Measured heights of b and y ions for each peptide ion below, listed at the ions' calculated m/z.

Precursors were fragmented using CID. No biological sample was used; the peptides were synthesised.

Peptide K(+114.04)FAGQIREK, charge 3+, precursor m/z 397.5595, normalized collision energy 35
147.113  10 "y1"; 216.632  2 "y3²⁺"; 231.129  1 "b3²⁺"; 259.640  1 "b4²⁺"; 273.174  3 "y4²⁺"; 276.155  4 "y2"; 323.669  2 "b5²⁺"; 337.203  4 "y5²⁺"
365.714  20 "y6²⁺"; 390.214  14 "b2"; 401.233  18 "y7²⁺"; 432.257  11 "y3"; 458.262  10 "b7²⁺"; 461.251  8 "b3"; 474.767  100 "y8²⁺"; 518.272  5 "b4"
522.783  48 "b8²⁺"; 545.341  13 "y4"; 646.331  4 "b5"; 673.399  4 "y5"; 730.421  2 "y6"; 759.415  1 "b6"; 801.458  2 "y7"; 948.526  3 "y8"

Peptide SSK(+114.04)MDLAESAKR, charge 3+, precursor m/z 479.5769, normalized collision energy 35
175.071  10 "b2"; 231.145  7 "y4²⁺"; 295.666  5 "y5²⁺"; 303.214  5 "y2"; 331.185  8 "y6²⁺"; 332.142  3 "b5²⁺"; 374.251  13 "y3"; 387.727  39 "y7²⁺"
388.684  2 "b6²⁺"; 417.209  16 "b3"; 424.203  2 "b7²⁺"; 445.241  26 "y8²⁺"; 461.283  30 "y4"; 488.724  3 "b8²⁺"; 510.761  61 "y9²⁺"; 548.250  3 "b4"
590.326  23 "y5"; 631.830  100 "y10²⁺"; 661.363  9 "y6"; 663.277  12 "b5"; 675.346  10 "y11²⁺"; 774.447  2 "y7"; 776.361  5 "b6"; 847.398  3 "b7"
889.474  2 "y8"

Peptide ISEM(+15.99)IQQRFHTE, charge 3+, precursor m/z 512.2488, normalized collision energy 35
193.587  2 "y3²⁺"; 201.123  5 "b2"; 249.108  2 "y2"; 409.201  2 "y6²⁺"; 473.230  4 "y7²⁺"; 477.201  1 "b4"; 529.773  5 "y8²⁺"; 590.285  5 "b5"
603.290  6 "y9²⁺"; 643.819  4 "b10²⁺"; 667.812  62 "y10²⁺"; 694.343  2 "b11²⁺"; 711.328  100 "y11²⁺"

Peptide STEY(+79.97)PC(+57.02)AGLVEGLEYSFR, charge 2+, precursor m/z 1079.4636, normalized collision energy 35
318.130  1 "b3"; 322.187  2 "y2"; 409.219  9 "y3"; 550.275  2 "y9²⁺"; 561.159  21 "b4"; 572.283  17 "y4"; 606.817  4 "y10²⁺"; 635.327  1 "y11²⁺"
658.212  6 "b5"; 670.846  4 "y12²⁺"; 701.325  40 "y5"; 750.861  2 "y13²⁺"; 799.388  46 "y14²⁺"; 814.409  10 "y6"; 818.243  11 "b6"; 871.431  47 "y7"
889.280  8 "b7"; 920.902  33 "y15²⁺"; 946.301  13 "b8"; 985.424  23 "y16²⁺"; 1000.473  65 "y8"; 1035.948  29 "y17²⁺"; 1059.385  42 "b9"; 1099.542  40 "y9"
1158.454  26 "b10"; 1212.626  18 "y10"; 1269.647  32 "y11"; 1287.496  21 "b11"; 1340.684  11 "y12"; 1344.518  10 "b12"; 1457.602  11 "b13"; 1500.715  5 "y13"
1586.644  10 "b14"; 1597.768  100 "y14"; 1749.708  11 "b15"; 1840.798  4 "y15"; 1983.808  9 "b17"

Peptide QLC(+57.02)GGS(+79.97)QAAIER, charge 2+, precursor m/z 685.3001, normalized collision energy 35
242.150  7 "b2"; 304.162  93 "y2"; 344.193  5 "y6²⁺"; 402.181  13 "b3"; 417.246  100 "y3"; 427.692  3 "y7²⁺"; 456.203  5 "y8²⁺"; 459.202  8 "b4"
484.714  7 "y9²⁺"; 488.283  60 "y4"; 516.224  17 "b5"; 559.320  38 "y5"; 564.729  51 "y10²⁺"; 621.271  30 "y11²⁺"; 811.280  1 "b7"; 854.377  10 "y7"
882.318  4 "b8"; 911.398  6 "y8"; 953.355  3 "b9"; 968.420  49 "y9"; 1066.439  6 "b10"; 1128.450  10 "y10"; 1195.481  3 "b11"; 1241.534  3 "y11"

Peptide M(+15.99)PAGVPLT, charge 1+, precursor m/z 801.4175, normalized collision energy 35
245.095  3 "b2"; 316.133  3 "b3"; 330.202  14 "y3"; 373.154  6 "b4"; 429.271  1 "y4"; 472.222  100 "b5"; 486.292  2 "y5"; 557.329  2 "y6"
569.275  2 "b6"; 654.382  2 "y7"; 682.359  26 "b7"

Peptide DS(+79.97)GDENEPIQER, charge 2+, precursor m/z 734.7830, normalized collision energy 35
304.162  10 "y2"; 432.220  21 "y3"; 455.081  3 "b4"; 545.304  4 "y4"; 565.260  2 "y9²⁺"; 584.124  7 "b5"; 593.770  1 "y10²⁺"; 642.357  100 "y5"
677.270  31 "y11²⁺"; 698.167  7 "b6"; 771.400  19 "y6"; 827.209  27 "b7"; 885.442  12 "y7"; 924.262  2 "b8"; 1014.485  6 "y8"; 1037.346  6 "b9"
1165.405  3 "b10"; 1186.533  1 "y10"; 1294.447  2 "b11"

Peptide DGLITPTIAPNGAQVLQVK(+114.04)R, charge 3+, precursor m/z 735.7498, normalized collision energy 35
286.140  22 "b3"; 399.224  17 "b4"; 417.257  2 "y2"; 500.271  25 "b5"; 516.325  1 "y3"; 597.324  1 "b6"; 644.384  3 "y4"; 662.378  13 "y11²⁺"
698.372  30 "b7"; 754.439  4 "y13²⁺"; 757.468  3 "y5"; 804.963  9 "y14²⁺"; 811.456  5 "b8"; 853.489  93 "y15²⁺"; 856.536  2 "y6"; 882.493  4 "b9"
904.013  100 "y16²⁺"; 960.555  32 "y17²⁺"; 1323.749  2 "y11"

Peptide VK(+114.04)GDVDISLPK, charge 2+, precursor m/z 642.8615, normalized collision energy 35
244.166  17 "y2"; 342.214  12 "b2"; 357.250  4 "y3"; 399.235  2 "b3"; 444.282  8 "y4"; 514.262  14 "b4"; 521.282  2 "b9²⁺"; 557.366  18 "y5"
593.327  35 "y10²⁺"; 613.330  5 "b5"; 672.393  8 "y6"; 728.357  10 "b6"; 771.461  16 "y7"; 841.441  5 "b7"; 886.488  7 "y8"; 928.473  4 "b8"
943.509  100 "y9"; 1041.557  25 "b9"

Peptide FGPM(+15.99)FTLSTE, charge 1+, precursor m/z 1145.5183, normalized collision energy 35
449.185  8 "b4"; 550.272  3 "y5"; 596.254  13 "b5"; 697.301  19 "b6"; 810.385  40 "b7"; 844.376  5 "y7"; 897.417  20 "b8"; 941.428  46 "y8"
998.450  100 "y9"

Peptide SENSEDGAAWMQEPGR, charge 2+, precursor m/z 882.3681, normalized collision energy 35
329.193  51 "y3"; 331.125  2 "b3"; 418.157  2 "b4"; 458.236  32 "y4"; 547.199  4 "b5"; 586.294  36 "y5"; 609.272  2 "y11²⁺"; 662.226  13 "b6"
717.335  100 "y6"; 719.248  3 "b7"; 774.331  20 "y14²⁺"; 790.285  15 "b8"; 838.852  4 "y15²⁺"; 861.322  30 "b9"; 903.414  85 "y7"; 974.451  68 "y8"
1045.488  10 "y9"; 1047.401  32 "b10"; 1102.510  32 "y10"; 1178.442  17 "b11"; 1217.537  28 "y11"; 1306.500  24 "b12"; 1346.579  6 "y12"; 1433.611  6 "y13"
1435.543  49 "b13"; 1589.617  2 "b15"

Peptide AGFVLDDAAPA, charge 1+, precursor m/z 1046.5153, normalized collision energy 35
559.236  1 "y6"; 603.314  3 "b6"; 672.320  1 "y7"; 718.341  3 "b7"; 771.388  9 "y8"; 789.378  10 "b8"; 860.415  100 "b9"; 957.468  2 "b10"

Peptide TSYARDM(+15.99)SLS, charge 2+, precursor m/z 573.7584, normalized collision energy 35
189.087  3 "b2"; 219.134  2 "y2"; 306.166  1 "y3"; 352.150  2 "b3"; 421.179  3 "b7²⁺"; 423.187  2 "b4"; 453.201  3 "y4"; 464.695  10 "b8²⁺"
479.719  30 "y8²⁺"; 521.237  100 "b9²⁺"; 523.235  4 "y9²⁺"; 579.289  2 "b5"; 694.315  3 "b6"; 724.329  7 "y6"; 795.367  10 "y7"; 841.351  8 "b7"
928.383  11 "b8"; 958.430  13 "y8"; 1041.467  2 "b9"